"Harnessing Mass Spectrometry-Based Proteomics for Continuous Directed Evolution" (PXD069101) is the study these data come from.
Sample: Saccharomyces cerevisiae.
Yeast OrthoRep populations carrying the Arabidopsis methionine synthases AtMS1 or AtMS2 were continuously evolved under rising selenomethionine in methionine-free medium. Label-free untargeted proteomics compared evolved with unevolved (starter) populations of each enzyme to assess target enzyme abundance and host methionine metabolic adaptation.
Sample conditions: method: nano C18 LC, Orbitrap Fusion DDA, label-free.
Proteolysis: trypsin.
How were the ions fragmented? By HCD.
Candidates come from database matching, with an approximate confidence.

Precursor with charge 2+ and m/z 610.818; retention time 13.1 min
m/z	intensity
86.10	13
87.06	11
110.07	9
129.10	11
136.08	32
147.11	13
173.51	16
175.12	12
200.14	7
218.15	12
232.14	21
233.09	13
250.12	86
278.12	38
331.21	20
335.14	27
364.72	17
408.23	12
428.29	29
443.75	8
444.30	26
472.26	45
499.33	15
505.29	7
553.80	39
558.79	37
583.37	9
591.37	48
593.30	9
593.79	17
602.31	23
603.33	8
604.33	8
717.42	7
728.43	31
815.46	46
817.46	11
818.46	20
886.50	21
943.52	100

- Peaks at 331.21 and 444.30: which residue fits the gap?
  The step is 113.09; leucine or isoleucine (L/I) has residue mass 113.08 and matches it.

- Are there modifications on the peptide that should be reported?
  Negative.

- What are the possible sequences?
  NYGASHFIVGR (0.99)

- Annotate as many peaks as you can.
  * 943.52 = y9+
* 250.12 = a2+
* 591.37 = y5+
* 815.46 = y7+
* 472.26 = y9++
* 553.80 = y10++
* 278.12 = b2+
* 136.08 = imm Y
* 728.43 = y6+
* 335.14 = b3+
* 444.30 = y4+
* 602.31 = prec-NH3++
* 232.14 = y2+
* 886.50 = y8+
* 331.21 = y3+
* 364.72 = y6++
* 86.10 = imm L/I
* 175.12 = y1+
* 408.23 = y7++
* 87.06 = a1+
* 110.07 = imm H
* 443.75 = y8++

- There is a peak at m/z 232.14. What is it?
  The peak at m/z 232.14 is the ion y2+, which here means the last 2 residues (GR), charge 1+.

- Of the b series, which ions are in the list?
  b2 and b3.

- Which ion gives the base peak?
  Peak m/z 943.52 -> y9+: the last 9 residues (GASHFIVGR), charge 1+.

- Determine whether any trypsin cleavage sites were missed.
  None.